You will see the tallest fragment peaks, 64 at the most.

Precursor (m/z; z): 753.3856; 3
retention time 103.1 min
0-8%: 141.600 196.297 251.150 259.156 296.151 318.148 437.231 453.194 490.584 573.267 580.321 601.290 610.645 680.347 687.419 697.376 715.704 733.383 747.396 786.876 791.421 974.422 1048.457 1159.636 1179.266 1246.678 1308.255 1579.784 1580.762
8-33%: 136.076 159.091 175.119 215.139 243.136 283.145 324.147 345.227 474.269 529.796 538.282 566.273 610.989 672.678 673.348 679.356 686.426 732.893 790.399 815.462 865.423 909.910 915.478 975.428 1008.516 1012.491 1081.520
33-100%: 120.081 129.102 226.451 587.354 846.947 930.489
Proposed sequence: IEWHLN[+0.9840]AFSTKDEVIEAVR
Confidence in the match: strong
Next best: none in contention
Modified residues: deamidation on N6; Chemical formula: C102H156N26O32; Precursor mass error: -1.3 ppm; Explained intensity: 61%; Bond coverage: 16 of 18; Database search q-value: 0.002; From protein: Collagen alpha-1(XIV) chain (COL14A1, Q05707); Taxon: Homo sapiens; Observed mass: 2257.135 Da; Order taken from the database: I1-E2, A17-V18
Explained peaks: 175.12: y1; 345.23: y3; 474.27: y4; 587.35: y5; 686.43: y6; 815.46: y7; 930.49: y8; 529.80: y9²⁺; 1159.64: y10; 580.32: y10²⁺; 1246.68: y11; 697.38: y12²⁺; 732.89: y13²⁺; 1579.78: y14; 790.40: y14²⁺; 846.95: y15²⁺; 915.48: y16²⁺; 1008.52: y17²⁺; 672.68: y17³⁺; 243.14: b2; 566.27: b4; 679.36: b5; 865.42: b7; 1012.49: b8; 786.88: b13²⁺; 1081.52: b9-H2O; 215.14: a2; 538.28: a4; 747.40: parent-H2O³⁺; 251.15: int(HL); 296.15: int(WH-CO); 324.15: int(WH); 437.23: int(WHL); 120.08: imm(F); 159.09: imm(W)

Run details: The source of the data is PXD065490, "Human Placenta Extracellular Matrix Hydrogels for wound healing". The material is from Homo sapiens. Experimental condition: material: decellularized placental extracellular matrix. Peptides were generated by digestion with trypsin. MS used: Orbitrap Exploris 480.